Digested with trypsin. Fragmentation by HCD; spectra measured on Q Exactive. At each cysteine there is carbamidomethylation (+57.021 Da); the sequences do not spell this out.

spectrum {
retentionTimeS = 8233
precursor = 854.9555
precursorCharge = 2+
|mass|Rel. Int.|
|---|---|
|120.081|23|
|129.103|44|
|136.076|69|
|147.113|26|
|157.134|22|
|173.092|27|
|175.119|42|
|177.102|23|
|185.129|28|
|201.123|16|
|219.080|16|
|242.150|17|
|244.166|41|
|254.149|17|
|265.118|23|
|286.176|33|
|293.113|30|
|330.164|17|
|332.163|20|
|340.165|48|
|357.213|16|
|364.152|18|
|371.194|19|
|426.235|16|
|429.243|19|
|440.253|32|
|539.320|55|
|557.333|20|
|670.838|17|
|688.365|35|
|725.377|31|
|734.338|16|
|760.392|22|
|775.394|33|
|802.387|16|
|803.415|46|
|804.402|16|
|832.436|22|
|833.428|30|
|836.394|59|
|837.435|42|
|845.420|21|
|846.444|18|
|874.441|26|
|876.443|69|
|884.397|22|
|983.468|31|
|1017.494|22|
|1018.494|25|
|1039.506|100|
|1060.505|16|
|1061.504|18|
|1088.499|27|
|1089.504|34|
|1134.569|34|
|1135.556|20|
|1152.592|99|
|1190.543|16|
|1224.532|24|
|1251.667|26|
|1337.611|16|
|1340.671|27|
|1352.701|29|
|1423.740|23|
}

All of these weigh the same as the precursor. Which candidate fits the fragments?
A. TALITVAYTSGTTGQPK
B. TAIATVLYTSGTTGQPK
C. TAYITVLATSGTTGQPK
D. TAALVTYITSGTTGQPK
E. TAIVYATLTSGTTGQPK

B, i.e. TAIATVLYTSGTTGQPK. A count of matched b and y ions gives 10 for A, 15 for B, 7 for C, 11 for D and 9 for E.

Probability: 90%
Fragment annotation:
y1-H2O 129.103
Y immonium 136.076
y1 147.113
internal-AI-CO 157.134
b2 173.092
internal-AI 185.129
internal-TV 201.123
y2 244.166
internal-YT 265.118
b3 286.176
b4 357.213
y4 429.243
b5-H2O 440.253
b6-H2O 539.320
b6 557.333
y7 688.365
y8 775.394
prec-NH3++ 846.444
y9 876.443
y10 1039.506
y11-NH3 1135.556
y11 1152.592
y12 1251.667
y13 1352.701
y14 1423.740